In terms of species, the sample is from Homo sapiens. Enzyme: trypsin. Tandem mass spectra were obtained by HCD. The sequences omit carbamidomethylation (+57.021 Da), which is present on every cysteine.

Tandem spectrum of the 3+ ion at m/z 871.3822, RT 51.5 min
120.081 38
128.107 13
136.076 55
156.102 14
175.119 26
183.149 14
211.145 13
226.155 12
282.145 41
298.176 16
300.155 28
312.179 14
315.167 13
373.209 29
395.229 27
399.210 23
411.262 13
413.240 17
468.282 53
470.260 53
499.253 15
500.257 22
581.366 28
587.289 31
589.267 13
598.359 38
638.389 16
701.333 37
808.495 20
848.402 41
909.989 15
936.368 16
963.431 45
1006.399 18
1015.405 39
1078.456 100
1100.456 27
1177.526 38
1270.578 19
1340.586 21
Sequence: (+42.01)-IGSLGLGTGEDDDYVDDFNSTSHR
Confidence in the match: very high
Formula: C109H162N30O45
Monoisotopic mass: 2611.1310 Da
Mass error: -2.4 ppm
Matched intensity: 73%
Taxon: Homo sapiens
Labelled peaks:
120.081 38 imm F
128.107 13 a1
136.076 55 imm Y
156.102 14 b1
175.119 26 y1
183.149 14 n/a
211.145 13 n/a
226.155 12 n/a
282.145 41 b3-H2O
298.176 16 n/a
300.155 28 b3
312.179 14 y2
315.167 13 int GSLG
373.209 29 n/a
395.229 27 b4-H2O
399.210 23 y3
411.262 13 n/a
413.240 17 b4
468.282 53 n/a
470.260 53 b5
499.253 15 n/a
500.257 22 y4
581.366 28 n/a
587.289 31 y5
589.267 13 y10++
598.359 38 n/a
638.389 16 n/a
701.333 37 y6
808.495 20 n/a
848.402 41 y7
909.989 15 n/a
936.368 16 y16++
963.431 45 y8
1006.399 18 y18-H2O++
1015.405 39 y18++
1078.456 100 y9
1100.456 27 y20++
1177.526 38 y10
1270.578 19 n/a
1340.586 21 y11